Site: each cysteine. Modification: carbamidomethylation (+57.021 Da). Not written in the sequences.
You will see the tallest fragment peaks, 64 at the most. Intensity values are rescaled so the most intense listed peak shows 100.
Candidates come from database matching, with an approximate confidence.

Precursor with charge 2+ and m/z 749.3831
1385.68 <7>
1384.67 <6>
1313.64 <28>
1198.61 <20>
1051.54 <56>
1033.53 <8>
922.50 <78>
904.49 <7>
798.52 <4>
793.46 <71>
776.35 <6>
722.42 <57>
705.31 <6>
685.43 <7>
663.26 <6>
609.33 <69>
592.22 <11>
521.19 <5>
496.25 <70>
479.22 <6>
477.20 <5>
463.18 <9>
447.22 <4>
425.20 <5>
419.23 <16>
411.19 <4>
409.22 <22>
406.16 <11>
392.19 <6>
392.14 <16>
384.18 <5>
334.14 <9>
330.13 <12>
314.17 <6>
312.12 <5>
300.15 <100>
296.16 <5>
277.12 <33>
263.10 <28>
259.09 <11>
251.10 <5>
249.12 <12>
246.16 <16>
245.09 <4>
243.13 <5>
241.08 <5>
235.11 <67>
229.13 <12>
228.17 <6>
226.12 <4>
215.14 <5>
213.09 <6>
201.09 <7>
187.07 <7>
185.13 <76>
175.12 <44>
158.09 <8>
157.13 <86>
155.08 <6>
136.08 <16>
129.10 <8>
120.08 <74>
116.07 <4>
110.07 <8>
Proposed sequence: LADFEEALLSYAR - 0.99
Mods: none | Chemical formula: C68H104N16O22 | Calculated mass: 1496.7511 Da | Precursor error: +0.4 ppm | Explained intensity: 93% | Protein match: ATP synthase subunit alpha (atpA, B6EHT9) | Location: 464-476
Matched peaks:
120.08 Imm-F
136.08 Imm-Y
157.13 a2
158.09 y1-NH3
175.12 y1
185.13 b2
187.07 internal AD
201.09 internal EA
229.13 y2-NH3
235.11 internal YA
241.08 internal EE-H2O
246.16 y2
249.12 internal FE-CO
251.10 internal SY
259.09 internal EE
263.10 internal DF
277.12 internal FE
296.16 internal EAL-H2O
300.15 b3
312.12 internal EEA-H2O
314.17 internal EAL
330.13 internal EEA
334.14 internal ADF
392.14 internal DFE
392.19 y3-NH3
406.16 internal FEE
409.22 y3
419.23 a4
447.22 b4
463.18 internal ADFE
477.20 internal FEEA
479.22 y4-NH3
496.25 y4
521.19 internal DFEE
609.33 y5
705.31 b6
722.42 y6
776.35 b7
793.46 y7
904.49 y8-H2O
922.50 y8
1033.53 y9-H2O
1051.54 y9
1198.61 y10
1313.64 y11
1384.67 y12
1385.68 y12+i

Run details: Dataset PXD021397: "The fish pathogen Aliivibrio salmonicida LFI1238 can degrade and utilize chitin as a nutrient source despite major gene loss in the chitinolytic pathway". Organism(s): Aliivibrio salmonicida LFI1238. Sample details: strain: LFI1238; medium: minimal medium with 1% beta-chitin as sole carbon source; time: mid-exponential phase. Enzymatic digestion was performed using trypsin. Spectra from Q Exactive, fragmentation method HCD.